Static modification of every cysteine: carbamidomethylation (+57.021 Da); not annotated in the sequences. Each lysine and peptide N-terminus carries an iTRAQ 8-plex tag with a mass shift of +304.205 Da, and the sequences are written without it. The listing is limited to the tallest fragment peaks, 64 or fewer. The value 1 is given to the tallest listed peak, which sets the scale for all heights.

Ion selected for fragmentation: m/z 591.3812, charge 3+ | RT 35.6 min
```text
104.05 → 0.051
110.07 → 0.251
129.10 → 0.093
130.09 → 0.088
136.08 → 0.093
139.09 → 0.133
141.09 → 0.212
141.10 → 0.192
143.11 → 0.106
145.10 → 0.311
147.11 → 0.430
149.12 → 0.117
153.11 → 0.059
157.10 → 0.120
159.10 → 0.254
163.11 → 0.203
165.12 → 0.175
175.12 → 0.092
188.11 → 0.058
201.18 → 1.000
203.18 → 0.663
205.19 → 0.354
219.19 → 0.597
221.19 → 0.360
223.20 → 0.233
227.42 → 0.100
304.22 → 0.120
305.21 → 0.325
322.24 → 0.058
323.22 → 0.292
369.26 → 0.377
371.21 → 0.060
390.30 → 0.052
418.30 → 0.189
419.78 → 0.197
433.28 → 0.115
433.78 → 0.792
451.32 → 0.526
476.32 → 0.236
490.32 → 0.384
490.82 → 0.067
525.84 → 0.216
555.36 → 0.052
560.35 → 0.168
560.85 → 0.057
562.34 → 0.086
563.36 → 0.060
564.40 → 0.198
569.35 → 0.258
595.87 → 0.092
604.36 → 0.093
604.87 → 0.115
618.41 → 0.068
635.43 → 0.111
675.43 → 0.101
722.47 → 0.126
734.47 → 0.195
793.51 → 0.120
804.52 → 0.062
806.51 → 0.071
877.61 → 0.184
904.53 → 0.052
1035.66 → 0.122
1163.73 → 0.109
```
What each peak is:
433.78	b2++
451.32	y1+
490.32	b3++
369.26	b1++
305.21	tag ion
569.35	b5++
525.84	b4++
564.40	y2+
560.35	b5-H2O++
722.47	y4+
793.51	y5+
604.87	b6++
635.43	y3+
595.87	b6-H2O++
618.41	y3-NH3+
560.85	b5-NH3++
Peptide call: KELASALK - 0.99
Mods: only the fixed ones
Elemental formula: C59[13C]21H142N19[15N]3O21
Theoretical neutral mass: 1771.1335 Da
Precursor mass error: -6.6 ppm
Share of listed intensity explained: 31%

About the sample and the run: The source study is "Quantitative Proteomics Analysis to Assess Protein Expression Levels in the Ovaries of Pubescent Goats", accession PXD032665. Species sampled: Capra hircus. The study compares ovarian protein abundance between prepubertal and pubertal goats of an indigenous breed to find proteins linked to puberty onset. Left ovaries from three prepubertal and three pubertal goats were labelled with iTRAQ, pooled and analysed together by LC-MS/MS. Sample conditions: strain: Anhui white goat; material: ovary; itraq mix: prepubertal and pubertal ovaries. The proteins underwent trypsin digestion. The measurements were made on Q Exactive HF.